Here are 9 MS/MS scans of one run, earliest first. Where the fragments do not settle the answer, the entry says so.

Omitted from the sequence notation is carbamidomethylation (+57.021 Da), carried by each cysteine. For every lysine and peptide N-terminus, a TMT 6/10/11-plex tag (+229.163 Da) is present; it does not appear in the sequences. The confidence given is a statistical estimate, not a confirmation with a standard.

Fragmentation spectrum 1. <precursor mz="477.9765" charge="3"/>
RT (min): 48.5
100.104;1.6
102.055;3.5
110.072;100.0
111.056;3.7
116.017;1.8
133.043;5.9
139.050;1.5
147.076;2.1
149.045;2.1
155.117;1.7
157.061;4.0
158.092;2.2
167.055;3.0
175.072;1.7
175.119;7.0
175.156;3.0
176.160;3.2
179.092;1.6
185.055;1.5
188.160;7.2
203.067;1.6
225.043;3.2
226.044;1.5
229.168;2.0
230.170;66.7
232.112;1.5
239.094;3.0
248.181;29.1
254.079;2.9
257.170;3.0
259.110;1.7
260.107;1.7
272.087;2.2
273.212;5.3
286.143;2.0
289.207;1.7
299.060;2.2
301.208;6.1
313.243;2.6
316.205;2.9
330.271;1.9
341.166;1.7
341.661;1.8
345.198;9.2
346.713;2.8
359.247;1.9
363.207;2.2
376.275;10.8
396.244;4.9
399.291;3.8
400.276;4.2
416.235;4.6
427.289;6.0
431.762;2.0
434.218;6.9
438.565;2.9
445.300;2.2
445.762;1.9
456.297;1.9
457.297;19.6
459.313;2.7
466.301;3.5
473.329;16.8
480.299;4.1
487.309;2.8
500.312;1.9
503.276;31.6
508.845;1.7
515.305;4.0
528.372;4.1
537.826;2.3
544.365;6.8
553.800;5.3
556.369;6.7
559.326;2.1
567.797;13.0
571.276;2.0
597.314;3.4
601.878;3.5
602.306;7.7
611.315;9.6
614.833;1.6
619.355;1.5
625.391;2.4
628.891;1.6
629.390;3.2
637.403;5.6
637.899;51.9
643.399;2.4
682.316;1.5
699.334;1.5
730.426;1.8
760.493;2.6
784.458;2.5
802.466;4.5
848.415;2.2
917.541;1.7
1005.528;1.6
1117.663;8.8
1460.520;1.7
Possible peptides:
1) N(+0.98)AVSKPK (65%)
Measured neutral mass: 1430.908 Da
Assignments: 230.170 [intact tag], 345.198 [b1], 359.247 [y1-NH3], 376.275 [y1], 416.235 [b2], 456.297 [y2-NH3], 459.313 [y4²⁺], 473.329 [y2], 480.299 [b5²⁺], 487.309 [a3], 508.845 [y5²⁺], 515.305 [b3], 544.365 [y6²⁺]

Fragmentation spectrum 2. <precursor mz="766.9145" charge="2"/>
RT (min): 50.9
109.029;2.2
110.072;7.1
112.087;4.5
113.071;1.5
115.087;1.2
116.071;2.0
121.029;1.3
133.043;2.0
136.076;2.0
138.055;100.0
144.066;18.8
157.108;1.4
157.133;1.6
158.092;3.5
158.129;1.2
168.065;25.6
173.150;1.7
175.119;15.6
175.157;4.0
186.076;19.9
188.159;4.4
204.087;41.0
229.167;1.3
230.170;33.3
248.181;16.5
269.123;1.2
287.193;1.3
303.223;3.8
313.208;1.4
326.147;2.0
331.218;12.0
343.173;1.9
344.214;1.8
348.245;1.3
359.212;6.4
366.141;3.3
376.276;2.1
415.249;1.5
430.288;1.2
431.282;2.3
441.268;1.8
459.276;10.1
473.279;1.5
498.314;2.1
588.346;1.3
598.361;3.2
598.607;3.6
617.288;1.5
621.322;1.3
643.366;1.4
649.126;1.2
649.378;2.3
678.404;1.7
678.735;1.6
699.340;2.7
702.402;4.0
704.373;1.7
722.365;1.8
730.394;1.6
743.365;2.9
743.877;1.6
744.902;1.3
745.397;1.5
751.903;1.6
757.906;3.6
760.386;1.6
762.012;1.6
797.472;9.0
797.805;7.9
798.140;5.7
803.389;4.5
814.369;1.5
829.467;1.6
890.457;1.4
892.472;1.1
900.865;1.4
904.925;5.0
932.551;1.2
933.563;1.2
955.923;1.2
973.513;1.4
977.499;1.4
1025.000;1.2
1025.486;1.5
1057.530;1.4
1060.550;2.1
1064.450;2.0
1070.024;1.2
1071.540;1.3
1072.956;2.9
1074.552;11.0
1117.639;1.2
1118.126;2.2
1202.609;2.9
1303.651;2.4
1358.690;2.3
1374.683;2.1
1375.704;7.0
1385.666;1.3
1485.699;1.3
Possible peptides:
1) TQPSSVSGSLGQR (99%)
Molecular formula: C60[13C]4H110N19[15N]O23; Error: -0.8 ppm; Share of listed intensity explained: 25%; Measured neutral mass: 1531.814 Da; Termini: one end was not made by the enzyme
Assignments: 112.087 [immonium R-NH3], 157.108 [y1-H2O], 158.092 [y1-NH3], 175.119 [y1], 230.170 [intact tag], 303.223 [a1], 331.218 [b1], 343.173 [y3-NH3], 431.282 [a2], 441.268 [b2-H2O], 459.276 [b2], 473.279 [y4], 643.366 [b4], 702.402 [a5], 704.373 [y7], 730.394 [b5], 757.906 [precursor-H2O²⁺], 829.467 [b6], 890.457 [y9], 973.513 [b8], 977.499 [y10], 1057.530 [y11-NH3], 1060.550 [b9], 1074.552 [y11], 1202.609 [y12]

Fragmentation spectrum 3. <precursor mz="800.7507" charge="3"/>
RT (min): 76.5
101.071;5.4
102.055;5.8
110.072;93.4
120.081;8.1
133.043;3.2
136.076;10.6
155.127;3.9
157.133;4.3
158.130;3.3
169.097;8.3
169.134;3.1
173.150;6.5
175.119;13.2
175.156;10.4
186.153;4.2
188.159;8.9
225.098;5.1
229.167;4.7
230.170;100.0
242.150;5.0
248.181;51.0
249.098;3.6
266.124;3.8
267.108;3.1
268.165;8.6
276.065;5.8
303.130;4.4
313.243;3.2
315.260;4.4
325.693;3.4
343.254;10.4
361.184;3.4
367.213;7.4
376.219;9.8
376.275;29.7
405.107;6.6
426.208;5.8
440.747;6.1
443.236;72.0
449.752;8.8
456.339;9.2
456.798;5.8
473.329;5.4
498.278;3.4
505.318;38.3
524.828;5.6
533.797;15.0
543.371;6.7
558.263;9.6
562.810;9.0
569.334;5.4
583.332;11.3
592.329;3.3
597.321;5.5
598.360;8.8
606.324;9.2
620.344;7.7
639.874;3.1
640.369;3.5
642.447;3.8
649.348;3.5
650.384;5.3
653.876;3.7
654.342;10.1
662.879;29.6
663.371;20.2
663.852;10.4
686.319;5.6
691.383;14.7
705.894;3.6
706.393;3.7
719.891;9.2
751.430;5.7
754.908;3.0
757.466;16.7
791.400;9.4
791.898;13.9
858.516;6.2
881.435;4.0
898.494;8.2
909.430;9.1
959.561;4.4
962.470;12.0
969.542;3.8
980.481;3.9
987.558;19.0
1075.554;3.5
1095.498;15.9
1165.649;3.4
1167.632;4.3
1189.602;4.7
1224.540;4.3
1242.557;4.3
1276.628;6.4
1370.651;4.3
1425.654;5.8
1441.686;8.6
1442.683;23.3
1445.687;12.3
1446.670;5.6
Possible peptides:
1) LISVDTEHSNIYLQN(+0.98)GPNR (99%)
Molecular formula: C101[13C]4H167N28[15N]O35; Error: +0.8 ppm; Share of listed intensity explained: 44%; From protein: ferroxidase (CP, A0A3Q1NJB1); Measured neutral mass: 2399.230 Da
Assignments: 101.071 [immonium Q], 102.055 [immonium E], 110.072 [immonium H], 136.076 [immonium Y], 175.119 [y1], 230.170 [intact tag], 315.260 [a1], 343.254 [b1], 426.208 [y4-NH3], 443.236 [y4], 456.339 [b2], 543.371 [b3], 558.263 [y5], 562.810 [b8²⁺], 597.321 [b9-H2O²⁺], 606.324 [b9²⁺], 654.342 [b10-H2O²⁺], 686.319 [y6], 719.891 [b11²⁺], 757.466 [b5], 858.516 [b6], 959.561 [a7], 962.470 [y8], 969.542 [b7-H2O], 987.558 [b7], 1075.554 [y9], 1189.602 [y10], 1276.628 [y11]

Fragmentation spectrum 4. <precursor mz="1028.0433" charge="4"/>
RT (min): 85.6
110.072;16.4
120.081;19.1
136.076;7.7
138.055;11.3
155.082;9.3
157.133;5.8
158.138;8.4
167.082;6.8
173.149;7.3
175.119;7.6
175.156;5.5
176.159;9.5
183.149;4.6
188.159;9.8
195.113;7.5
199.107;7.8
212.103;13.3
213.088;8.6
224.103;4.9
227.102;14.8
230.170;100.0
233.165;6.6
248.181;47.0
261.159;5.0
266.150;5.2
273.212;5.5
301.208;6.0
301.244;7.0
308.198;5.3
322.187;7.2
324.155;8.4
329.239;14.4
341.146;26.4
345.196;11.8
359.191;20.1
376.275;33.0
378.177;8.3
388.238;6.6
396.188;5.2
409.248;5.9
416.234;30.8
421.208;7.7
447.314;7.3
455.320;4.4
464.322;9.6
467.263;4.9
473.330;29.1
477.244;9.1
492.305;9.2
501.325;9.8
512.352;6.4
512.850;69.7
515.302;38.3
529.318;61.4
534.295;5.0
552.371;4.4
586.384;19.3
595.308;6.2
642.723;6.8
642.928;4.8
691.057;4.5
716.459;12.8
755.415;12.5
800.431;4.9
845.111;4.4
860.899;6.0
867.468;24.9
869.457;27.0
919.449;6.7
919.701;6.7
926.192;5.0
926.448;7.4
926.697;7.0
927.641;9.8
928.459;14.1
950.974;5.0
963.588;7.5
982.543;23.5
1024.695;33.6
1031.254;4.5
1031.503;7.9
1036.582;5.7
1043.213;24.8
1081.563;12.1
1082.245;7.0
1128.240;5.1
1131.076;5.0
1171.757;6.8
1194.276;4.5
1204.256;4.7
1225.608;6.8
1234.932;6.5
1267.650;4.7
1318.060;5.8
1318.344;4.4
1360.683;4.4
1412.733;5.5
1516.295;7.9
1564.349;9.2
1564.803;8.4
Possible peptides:
1) DAIPENLPPLTADFAEDKDVCKN(+0.98)YQEAK (65%)
2) DAIPENLPPLTADFAEDKDVCKNYQEAK picked at isotope +1 (15%)
Measured neutral mass: 4108.144 Da
Assignments, assuming the first: 120.081 [immonium F], 136.076 [immonium Y], 230.170 [intact tag], 308.198 [internal LPP], 341.146 [internal PEN], 345.196 [b1], 376.275 [y1], 388.238 [a2], 416.234 [b2], 447.314 [y2], 501.325 [a3], 529.318 [b3], 595.308 [internal PPLTAD], 691.057 [y11³⁺], 755.415 [b5], 845.111 [y15³⁺], 867.468 [y5], 869.457 [b6], 982.543 [b7], 1043.213 [b22³⁺], 1081.563 [b23³⁺], 1194.276 [y25³⁺], 1564.349 [b22²⁺]

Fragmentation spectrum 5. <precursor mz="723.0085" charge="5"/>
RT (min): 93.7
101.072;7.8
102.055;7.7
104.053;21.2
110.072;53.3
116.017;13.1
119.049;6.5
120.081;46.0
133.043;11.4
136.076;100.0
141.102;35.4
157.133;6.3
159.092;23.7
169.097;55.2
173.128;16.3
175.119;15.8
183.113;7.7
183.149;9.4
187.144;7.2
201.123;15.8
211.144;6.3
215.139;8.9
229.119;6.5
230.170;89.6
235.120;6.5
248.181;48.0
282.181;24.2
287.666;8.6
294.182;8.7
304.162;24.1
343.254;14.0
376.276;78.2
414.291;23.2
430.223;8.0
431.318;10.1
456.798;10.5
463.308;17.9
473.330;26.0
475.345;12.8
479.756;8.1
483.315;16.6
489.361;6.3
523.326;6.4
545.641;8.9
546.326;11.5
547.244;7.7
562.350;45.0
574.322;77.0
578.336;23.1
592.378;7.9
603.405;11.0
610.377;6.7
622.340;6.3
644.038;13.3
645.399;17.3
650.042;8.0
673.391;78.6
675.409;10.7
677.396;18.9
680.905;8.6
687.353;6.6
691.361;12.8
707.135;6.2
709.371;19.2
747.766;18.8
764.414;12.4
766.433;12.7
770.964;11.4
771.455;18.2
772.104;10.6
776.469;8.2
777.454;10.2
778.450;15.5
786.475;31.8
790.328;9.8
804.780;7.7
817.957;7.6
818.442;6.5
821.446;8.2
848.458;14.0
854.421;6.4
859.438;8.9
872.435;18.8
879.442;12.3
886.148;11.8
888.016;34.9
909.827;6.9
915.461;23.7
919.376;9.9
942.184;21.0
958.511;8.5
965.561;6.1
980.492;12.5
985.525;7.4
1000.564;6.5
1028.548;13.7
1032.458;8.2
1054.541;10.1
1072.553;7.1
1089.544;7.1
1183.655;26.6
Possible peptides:
1) IACVLPALMDGIQSHPHKPFYTIGEK picked at isotope +1 (98%)
Molecular formula: C157[13C]12H268N37[15N]3O42S2; Share of listed intensity explained: 55%; From protein: Complement component C7 (C7, Q29RQ1); Measured neutral mass: 3610.006 Da (M+1 peak)
Assignments: 101.072 [immonium Q], 102.055 [immonium E], 104.053 [immonium M], 110.072 [immonium H], 120.081 [immonium F], 133.043 [immonium C(cam)], 136.076 [immonium Y], 141.102 [internal PA-CO], 169.097 [internal PA], 183.149 [internal LP-CO], 187.144 [internal TI-CO], 211.144 [internal LP], 215.139 [internal TI], 230.170 [intact tag], 235.120 [internal HP], 282.181 [internal LPA], 343.254 [b1], 376.276 [y1], 414.291 [b2], 546.326 [a3], 574.322 [b3], 592.378 [internal PHK], 645.399 [a4], 673.391 [b4], 766.433 [y16³⁺], 770.964 [y9²⁺], 776.469 [y5], 786.475 [b5], 804.780 [y17³⁺], 848.458 [y18³⁺], 886.148 [y19³⁺], 888.016 [y11²⁺], 909.827 [y20³⁺], 942.184 [y21³⁺], 958.511 [b16-NH3²⁺], 1183.655 [y8]

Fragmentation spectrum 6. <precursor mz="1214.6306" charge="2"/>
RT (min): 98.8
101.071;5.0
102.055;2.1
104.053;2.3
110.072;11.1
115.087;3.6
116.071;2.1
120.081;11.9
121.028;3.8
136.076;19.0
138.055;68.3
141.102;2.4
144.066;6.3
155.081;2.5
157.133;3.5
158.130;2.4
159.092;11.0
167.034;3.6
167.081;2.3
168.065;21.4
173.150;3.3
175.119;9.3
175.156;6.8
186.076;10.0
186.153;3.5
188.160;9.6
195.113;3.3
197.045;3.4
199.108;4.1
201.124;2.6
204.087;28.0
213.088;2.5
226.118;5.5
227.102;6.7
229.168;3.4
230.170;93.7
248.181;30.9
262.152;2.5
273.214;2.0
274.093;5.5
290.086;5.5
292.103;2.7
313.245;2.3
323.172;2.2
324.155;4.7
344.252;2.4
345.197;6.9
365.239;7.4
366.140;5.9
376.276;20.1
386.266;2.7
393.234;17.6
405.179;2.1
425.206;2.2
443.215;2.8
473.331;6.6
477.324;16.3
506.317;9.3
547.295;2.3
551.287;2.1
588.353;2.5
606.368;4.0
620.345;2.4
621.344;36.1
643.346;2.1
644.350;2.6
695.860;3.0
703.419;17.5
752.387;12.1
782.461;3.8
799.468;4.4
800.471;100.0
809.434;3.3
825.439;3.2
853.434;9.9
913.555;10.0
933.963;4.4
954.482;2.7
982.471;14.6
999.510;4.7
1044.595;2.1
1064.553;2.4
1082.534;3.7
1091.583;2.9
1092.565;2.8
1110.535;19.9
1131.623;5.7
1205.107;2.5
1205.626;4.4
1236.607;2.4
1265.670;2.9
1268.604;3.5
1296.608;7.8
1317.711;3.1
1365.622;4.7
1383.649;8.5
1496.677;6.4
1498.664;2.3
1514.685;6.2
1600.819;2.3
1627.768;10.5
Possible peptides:
1) YLDMTEQWSMLPPETK picked at isotope +1 (99%)
Molecular formula: C104[13C]8H173N21[15N]2O32S2; Share of listed intensity explained: 58%; From protein: Complement component 4A (C4A, A0AAA9S3H4); Measured neutral mass: 2427.247 Da (M+1 peak)
Assignments: 101.071 [immonium Q], 102.055 [immonium E], 104.053 [immonium M], 136.076 [immonium Y], 159.092 [immonium W], 195.113 [internal PP], 199.108 [internal PE-CO], 227.102 [internal PE], 230.170 [intact tag], 324.155 [internal PPE], 365.239 [a1], 376.276 [y1], 393.234 [b1], 425.206 [internal PPET], 477.324 [y2], 506.317 [b2], 588.353 [y3-H2O], 606.368 [y3], 621.344 [b3], 703.419 [y4], 752.387 [b4], 782.461 [y5-H2O], 800.471 [y5], 825.439 [a5], 853.434 [b5], 913.555 [y6], 954.482 [a6], 982.471 [b6], 1044.595 [y7], 1082.534 [a7], 1110.535 [b7], 1131.623 [y8], 1205.107 [precursor-H2O²⁺], 1296.608 [b8], 1317.711 [y9], 1365.622 [b9-H2O], 1383.649 [b9], 1496.677 [b10-H2O], 1514.685 [b10], 1627.768 [b11]

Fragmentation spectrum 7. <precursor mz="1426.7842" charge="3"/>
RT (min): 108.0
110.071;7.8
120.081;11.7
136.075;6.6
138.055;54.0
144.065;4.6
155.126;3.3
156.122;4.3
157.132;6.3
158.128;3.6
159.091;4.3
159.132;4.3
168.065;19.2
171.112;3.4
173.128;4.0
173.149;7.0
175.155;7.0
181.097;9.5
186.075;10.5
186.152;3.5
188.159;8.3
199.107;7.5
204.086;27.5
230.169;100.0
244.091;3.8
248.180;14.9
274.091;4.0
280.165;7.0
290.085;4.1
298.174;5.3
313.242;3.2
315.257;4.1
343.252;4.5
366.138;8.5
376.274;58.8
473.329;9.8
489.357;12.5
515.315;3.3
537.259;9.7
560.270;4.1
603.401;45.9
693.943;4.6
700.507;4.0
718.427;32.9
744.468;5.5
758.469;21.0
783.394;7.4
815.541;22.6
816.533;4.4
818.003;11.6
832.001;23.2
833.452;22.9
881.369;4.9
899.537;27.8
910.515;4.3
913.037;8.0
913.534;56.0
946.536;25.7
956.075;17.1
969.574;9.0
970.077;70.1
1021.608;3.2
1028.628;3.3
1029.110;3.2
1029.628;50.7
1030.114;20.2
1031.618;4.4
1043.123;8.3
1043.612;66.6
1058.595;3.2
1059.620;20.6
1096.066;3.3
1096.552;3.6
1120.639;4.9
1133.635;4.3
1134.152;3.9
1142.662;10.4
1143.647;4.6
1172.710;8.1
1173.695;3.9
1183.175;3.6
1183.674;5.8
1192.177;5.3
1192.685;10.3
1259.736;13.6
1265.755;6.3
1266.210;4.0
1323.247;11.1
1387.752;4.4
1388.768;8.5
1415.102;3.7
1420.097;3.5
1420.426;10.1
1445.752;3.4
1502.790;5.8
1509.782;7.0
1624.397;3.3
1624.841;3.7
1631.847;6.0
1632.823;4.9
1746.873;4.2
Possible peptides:
1) LKDVDKEFYLFPTVFDENESLLLDDNIK picked at isotope +2 (60%)
2) LKDVDKEFYLFPTVFDEN(+0.98)ESLLLDDNIK picked at isotope +1 (40%)
From protein: ferroxidase (CP, A0A3Q1NJB1); Measured neutral mass: 4277.331 Da (M+2 peak)
Assignments, assuming the first: 120.081 [immonium F], 136.075 [immonium Y], 171.112 [internal PT-CO], 181.097 [internal PT-H2O], 199.107 [internal PT], 230.169 [intact tag], 244.091 [internal EN], 280.165 [internal PTV-H2O], 298.174 [internal PTV], 315.257 [a1], 343.252 [b1], 376.274 [y1], 489.357 [y2], 515.315 [b5²⁺], 560.270 [internal PTVFD], 603.401 [y3], 693.943 [b6²⁺], 700.507 [b2], 718.427 [y4], 758.469 [b7²⁺], 815.541 [b3], 832.001 [b8²⁺], 833.452 [y5], 913.534 [b9²⁺], 946.536 [y6], 970.077 [b10²⁺], 1029.628 [b5], 1043.612 [b11²⁺], 1059.620 [y7], 1096.066 [y17²⁺], 1134.152 [b13-NH3²⁺], 1142.662 [b13²⁺], 1172.710 [y8], 1183.175 [b14-H2O²⁺], 1183.674 [b14-NH3²⁺], 1192.177 [b14²⁺], 1192.685 [b14²⁺ 13C], 1259.736 [y9], 1323.247 [b16²⁺], 1387.752 [b17²⁺], 1388.768 [y10], 1420.097 [precursor-H2O³⁺], 1420.426 [precursor-NH3³⁺], 1631.847 [y12], 1746.873 [y13]

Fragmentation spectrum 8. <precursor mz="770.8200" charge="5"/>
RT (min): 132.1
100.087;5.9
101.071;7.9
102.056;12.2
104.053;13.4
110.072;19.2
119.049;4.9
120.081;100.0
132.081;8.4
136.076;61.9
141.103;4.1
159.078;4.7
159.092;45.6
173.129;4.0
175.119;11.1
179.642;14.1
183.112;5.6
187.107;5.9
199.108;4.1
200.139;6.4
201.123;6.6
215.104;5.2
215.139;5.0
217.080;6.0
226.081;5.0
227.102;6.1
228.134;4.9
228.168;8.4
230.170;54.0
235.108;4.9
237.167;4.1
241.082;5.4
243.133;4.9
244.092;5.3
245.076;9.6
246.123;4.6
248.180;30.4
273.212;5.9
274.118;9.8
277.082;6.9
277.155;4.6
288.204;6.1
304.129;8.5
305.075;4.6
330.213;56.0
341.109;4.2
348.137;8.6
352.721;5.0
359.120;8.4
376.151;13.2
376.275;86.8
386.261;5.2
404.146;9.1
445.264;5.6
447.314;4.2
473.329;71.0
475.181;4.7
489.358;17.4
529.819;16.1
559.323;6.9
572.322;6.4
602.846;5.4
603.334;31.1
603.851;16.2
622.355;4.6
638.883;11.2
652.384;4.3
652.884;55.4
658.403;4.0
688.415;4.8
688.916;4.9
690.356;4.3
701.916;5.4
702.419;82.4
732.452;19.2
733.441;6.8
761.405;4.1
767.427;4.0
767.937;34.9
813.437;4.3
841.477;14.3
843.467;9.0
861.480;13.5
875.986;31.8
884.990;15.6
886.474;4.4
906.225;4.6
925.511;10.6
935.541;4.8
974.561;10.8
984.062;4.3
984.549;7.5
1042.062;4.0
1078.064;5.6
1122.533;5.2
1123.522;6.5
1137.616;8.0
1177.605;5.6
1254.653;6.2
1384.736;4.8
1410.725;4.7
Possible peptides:
1) NIDKEFVVMFSVVDENLSWYLEENIK picked at isotope +2 (95%)
2) NIDKEFVVMFSVVDEN(+0.98)LSWYLEENIK picked at isotope +1 (5%)
Molecular formula: C169[13C]12H278N35[15N]3O51S; Share of listed intensity explained: 62%; From protein: ferroxidase (CP, A0A3Q1NJB1); Measured neutral mass: 3849.064 Da (M+2 peak)
Assignments, assuming the first: 102.056 [immonium E], 104.053 [immonium M], 120.081 [immonium F], 136.076 [immonium Y], 159.092 [immonium W], 173.129 [internal LS-CO], 183.112 [internal LS-H2O], 187.107 [internal SV], 200.139 [internal NL-CO], 201.123 [internal LS], 215.104 [internal VD], 215.139 [internal LE-CO], 217.080 [internal DE-CO], 226.081 [internal EN-H2O], 228.134 [internal NL], 230.170 [intact tag], 235.108 [internal FS], 243.133 [internal LE], 244.092 [internal EN], 245.076 [internal DE], 246.123 [internal SW-CO], 274.118 [internal SW], 277.155 [internal YL], 341.109 [internal DEN-H2O], 359.120 [internal DEN], 376.275 [y1], 489.358 [y2], 529.819 [b5²⁺], 572.322 [b3], 652.884 [b7²⁺], 702.419 [b8²⁺], 732.452 [y4], 733.441 [internal KEFV], 767.937 [b9²⁺], 841.477 [b10²⁺], 843.467 [y5-H2O], 861.480 [y5], 875.986 [b11-H2O²⁺], 884.990 [b11²⁺], 925.511 [b12-H2O²⁺], 974.561 [y6], 984.062 [b13²⁺], 1137.616 [y7], 1254.653 [b18-NH3²⁺], 1410.725 [y9]

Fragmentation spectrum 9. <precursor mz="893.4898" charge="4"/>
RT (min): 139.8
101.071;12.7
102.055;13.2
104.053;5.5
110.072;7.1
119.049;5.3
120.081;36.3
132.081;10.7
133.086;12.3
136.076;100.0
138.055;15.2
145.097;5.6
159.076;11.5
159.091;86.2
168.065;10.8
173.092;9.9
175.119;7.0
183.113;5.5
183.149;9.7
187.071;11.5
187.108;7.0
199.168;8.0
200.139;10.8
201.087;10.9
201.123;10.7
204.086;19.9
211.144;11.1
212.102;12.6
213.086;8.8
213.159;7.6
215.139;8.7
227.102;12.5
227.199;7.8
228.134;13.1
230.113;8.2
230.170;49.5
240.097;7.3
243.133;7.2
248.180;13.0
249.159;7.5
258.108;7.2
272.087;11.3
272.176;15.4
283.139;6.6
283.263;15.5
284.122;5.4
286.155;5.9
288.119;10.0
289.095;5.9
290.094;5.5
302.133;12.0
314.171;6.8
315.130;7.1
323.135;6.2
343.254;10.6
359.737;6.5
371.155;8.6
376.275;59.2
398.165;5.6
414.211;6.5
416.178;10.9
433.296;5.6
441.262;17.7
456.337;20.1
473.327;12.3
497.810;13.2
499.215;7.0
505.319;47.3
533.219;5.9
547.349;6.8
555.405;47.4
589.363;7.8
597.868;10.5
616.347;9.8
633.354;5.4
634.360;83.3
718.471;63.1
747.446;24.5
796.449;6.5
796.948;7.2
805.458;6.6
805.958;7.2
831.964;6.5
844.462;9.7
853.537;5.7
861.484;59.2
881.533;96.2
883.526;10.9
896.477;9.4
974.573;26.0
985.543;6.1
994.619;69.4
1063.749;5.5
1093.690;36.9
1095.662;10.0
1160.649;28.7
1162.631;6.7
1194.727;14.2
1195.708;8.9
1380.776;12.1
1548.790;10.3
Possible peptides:
1) LLVYYIVTGEQTAELVSDSVWLNIEEK picked at isotope +1 (98%)
Molecular formula: C159[13C]8H263N33[15N]2O50; Share of listed intensity explained: 70%; From protein: Complement component 5 (C5, A0A0F6QMJ3); Measured neutral mass: 3569.930 Da (M+1 peak)
Assignments: 101.071 [immonium Q], 102.055 [immonium E], 136.076 [immonium Y], 145.097 [internal TA-CO], 159.076 [internal TG], 159.091 [immonium W], 173.092 [internal TA], 183.113 [internal VT-H2O], 187.071 [internal GE], 187.108 [internal VS], 200.139 [internal LN-CO], 201.087 [internal AE], 201.123 [internal VT], 212.102 [internal QT-H2O], 213.159 [internal LV], 215.139 [internal EL-CO], 228.134 [internal LN], 230.113 [internal QT], 230.170 [intact tag], 240.097 [internal EQ-H2O], 243.133 [internal EL], 258.108 [internal EQ], 284.122 [internal TAE-H2O], 286.155 [internal VW], 288.119 [internal TGE], 302.133 [internal TAE], 314.171 [internal AEL], 315.130 [internal GEQ], 343.254 [b1], 376.275 [y1], 414.211 [internal WLN], 416.178 [internal TGEQ], 456.337 [b2], 505.319 [y2], 555.405 [b3], 616.347 [y3-H2O], 634.360 [y3], 718.471 [b4], 747.446 [y4], 844.462 [y5-NH3], 853.537 [a5], 861.484 [y5], 881.533 [b5], 974.573 [y6], 994.619 [b6], 1093.690 [b7], 1160.649 [y7], 1194.727 [b8]

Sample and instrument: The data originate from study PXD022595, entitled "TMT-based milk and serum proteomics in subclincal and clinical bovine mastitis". The origin of the sample is Bos taurus. Recorded for this sample: material: serum. Proteolysis: trypsin. Recorded on Q Exactive.